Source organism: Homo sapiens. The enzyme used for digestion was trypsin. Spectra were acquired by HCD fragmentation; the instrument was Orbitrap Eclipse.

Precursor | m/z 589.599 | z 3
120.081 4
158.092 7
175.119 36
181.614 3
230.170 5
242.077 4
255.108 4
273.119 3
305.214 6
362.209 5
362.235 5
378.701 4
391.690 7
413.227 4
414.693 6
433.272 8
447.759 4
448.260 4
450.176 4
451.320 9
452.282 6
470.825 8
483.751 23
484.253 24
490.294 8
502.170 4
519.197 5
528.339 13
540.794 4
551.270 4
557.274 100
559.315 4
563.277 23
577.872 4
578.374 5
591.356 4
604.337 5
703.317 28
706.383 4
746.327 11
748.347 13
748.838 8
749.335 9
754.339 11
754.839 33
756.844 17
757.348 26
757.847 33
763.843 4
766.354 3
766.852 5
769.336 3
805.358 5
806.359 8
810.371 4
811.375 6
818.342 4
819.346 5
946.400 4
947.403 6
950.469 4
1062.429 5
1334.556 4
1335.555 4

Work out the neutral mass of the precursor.
By the relation M = (m/z − 1.00728) × 3, M is 1765.775 Da.

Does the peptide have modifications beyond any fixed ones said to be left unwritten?
Yes, list a TMTpro tag on the N-terminus, phosphorylation on S8 and carbamidomethylation on C9.

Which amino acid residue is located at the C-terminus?
Arginine, written R.

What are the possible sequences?
1. (tmtpro)-FRDQDLAS(ph)C(cam)DR 0.99

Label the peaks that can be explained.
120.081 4 imm. F
158.092 7 y1-NH3
175.119 36 y1
181.614 3 unassigned
230.170 5 unassigned
242.077 4 unassigned
255.108 4 unassigned
273.119 3 y2-NH3
305.214 6 tag ion
362.209 5 b3²⁺
362.235 5 unassigned
378.701 4 unassigned
391.690 7 unassigned
413.227 4 unassigned
414.693 6 unassigned
433.272 8 unassigned
447.759 4 unassigned
448.260 4 unassigned
450.176 4 y3
451.320 9 unassigned
452.282 6 b1
470.825 8 unassigned
483.751 23 b5²⁺
484.253 24 b5²⁺ isotope
490.294 8 unassigned
502.170 4 unassigned
519.197 5 y4-H3PO4
528.339 13 unassigned
540.794 4 unassigned
551.270 4 unassigned
557.274 100 unassigned
559.315 4 unassigned
563.277 23 unassigned
577.872 4 unassigned
578.374 5 unassigned
591.356 4 b2-NH3
604.337 5 unassigned
703.317 28 y6-H3PO4
706.383 4 b3-NH3
746.327 11 unassigned
748.347 13 unassigned
748.838 8 unassigned
749.335 9 unassigned
754.339 11 unassigned
754.839 33 unassigned
756.844 17 unassigned
757.348 26 unassigned
757.847 33 unassigned
763.843 4 unassigned
766.354 3 unassigned
766.852 5 unassigned
769.336 3 unassigned
805.358 5 unassigned
806.359 8 unassigned
810.371 4 unassigned
811.375 6 unassigned
818.342 4 y7-H3PO4
819.346 5 y7-H3PO4 isotope
946.400 4 y8-H3PO4
947.403 6 unassigned
950.469 4 unassigned
1062.429 5 unassigned
1334.556 4 unassigned
1335.555 4 unassigned

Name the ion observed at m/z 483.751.
The m/z 483.751 peak is b5²⁺, meaning the first 5 residues (FRDQD), charge 2+.

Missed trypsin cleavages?
1, namely after R2.

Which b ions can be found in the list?
b1, b3 and b5.